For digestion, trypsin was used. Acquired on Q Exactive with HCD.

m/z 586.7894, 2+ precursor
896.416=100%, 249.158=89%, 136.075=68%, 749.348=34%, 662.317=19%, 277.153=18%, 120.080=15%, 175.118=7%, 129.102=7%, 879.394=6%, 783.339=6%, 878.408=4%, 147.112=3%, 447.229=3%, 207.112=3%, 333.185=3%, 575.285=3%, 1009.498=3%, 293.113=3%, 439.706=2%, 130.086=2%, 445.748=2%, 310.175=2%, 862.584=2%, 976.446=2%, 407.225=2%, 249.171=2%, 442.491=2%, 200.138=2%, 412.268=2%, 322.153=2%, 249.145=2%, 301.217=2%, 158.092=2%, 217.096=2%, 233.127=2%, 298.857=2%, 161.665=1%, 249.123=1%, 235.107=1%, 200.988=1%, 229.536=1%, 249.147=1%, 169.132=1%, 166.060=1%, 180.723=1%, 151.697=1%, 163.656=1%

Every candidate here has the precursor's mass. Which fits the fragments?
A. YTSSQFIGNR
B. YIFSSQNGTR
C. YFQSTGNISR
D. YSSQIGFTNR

Answer B: YIFSSQNGTR.

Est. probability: 0.99
Marked peaks: Imm-F 120.080 | Imm-Y 136.075 | y1-NH3 158.092 | y1 175.118 | internal FS-CO 207.112 | internal FS-H2O 217.096 | internal FS 235.107 | a2 249.158 | b2 277.153 | y3 333.185 | y8-H2O 2+ 439.706 | y4 447.229 | y5 575.285 | y6 662.317 | y7 749.348 | y8-H2O 878.408 | b8-H2O 879.394 | y8 896.416 | y9 1009.498